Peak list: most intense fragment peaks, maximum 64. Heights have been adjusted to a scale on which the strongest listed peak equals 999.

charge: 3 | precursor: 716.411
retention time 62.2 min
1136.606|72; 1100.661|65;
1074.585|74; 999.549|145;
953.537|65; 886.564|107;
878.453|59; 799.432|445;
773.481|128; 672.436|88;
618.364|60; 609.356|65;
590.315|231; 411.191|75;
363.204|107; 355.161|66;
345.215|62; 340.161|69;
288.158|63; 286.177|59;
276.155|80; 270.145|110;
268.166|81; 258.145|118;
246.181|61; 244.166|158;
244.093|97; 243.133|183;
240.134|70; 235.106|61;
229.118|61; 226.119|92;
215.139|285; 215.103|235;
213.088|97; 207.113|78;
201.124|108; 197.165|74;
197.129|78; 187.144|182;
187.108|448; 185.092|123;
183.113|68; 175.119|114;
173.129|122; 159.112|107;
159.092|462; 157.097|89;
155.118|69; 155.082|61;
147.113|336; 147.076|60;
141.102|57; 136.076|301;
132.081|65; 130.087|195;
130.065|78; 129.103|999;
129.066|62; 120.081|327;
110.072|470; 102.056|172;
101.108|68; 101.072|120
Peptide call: KLATLVGTNLHSIPQNALEK
Match confidence: probable
PTMs: none | Formula: C95H163N27O29 | Explained intensity: 38% | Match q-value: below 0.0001 | From protein: Protein piwi (piwi, Q9VKM1) | Protein positions: 819-838 | Taxon: Drosophila melanogaster | Order taken from the database: K1-L10, P14-L18
Peaks accounted for: imm(Q) 101.07, a1 101.11, imm(E) 102.06, imm(H) 110.07, y1-H2O 129.10, y1-NH3 130.09, y1 147.11, y2-H2O 258.15, int(LAT-H2O) 268.17, y2 276.16, int(LAT) 286.18, int(PQN) 340.16, b12-H2O(2+) 609.36, b12(2+) 618.36, y7 799.43, y9 999.55, y10 1136.61

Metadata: The analysed material came from Drosophila melanogaster. Proteins were cut into peptides with trypsin. Precursors were fragmented using HCD; instrument: Q Exactive.